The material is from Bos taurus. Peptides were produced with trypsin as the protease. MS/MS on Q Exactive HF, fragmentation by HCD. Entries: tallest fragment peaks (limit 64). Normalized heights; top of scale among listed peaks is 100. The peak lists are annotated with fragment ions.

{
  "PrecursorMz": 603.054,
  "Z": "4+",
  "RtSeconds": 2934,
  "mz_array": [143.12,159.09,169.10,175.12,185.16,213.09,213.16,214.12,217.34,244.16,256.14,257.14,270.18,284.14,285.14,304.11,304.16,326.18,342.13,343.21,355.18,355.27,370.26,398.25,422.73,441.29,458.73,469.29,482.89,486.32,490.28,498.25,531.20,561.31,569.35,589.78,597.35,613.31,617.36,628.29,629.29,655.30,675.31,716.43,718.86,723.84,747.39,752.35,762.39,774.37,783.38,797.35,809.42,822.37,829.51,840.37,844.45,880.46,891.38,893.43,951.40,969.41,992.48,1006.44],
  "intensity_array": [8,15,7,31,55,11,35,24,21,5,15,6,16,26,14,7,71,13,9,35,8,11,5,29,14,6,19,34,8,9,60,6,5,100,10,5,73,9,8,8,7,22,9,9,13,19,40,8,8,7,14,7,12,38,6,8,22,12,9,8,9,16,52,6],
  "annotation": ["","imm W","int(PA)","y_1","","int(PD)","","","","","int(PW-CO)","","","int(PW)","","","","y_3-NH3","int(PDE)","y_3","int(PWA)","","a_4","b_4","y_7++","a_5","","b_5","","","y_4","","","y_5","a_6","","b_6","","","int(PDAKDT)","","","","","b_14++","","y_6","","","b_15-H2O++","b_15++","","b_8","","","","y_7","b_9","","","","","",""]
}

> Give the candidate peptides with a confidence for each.
  RAAVAQPDAKDTPDEPWAFPAR (99%)

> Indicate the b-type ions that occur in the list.
b4, b5, b6, b8, b9, b14 and b15.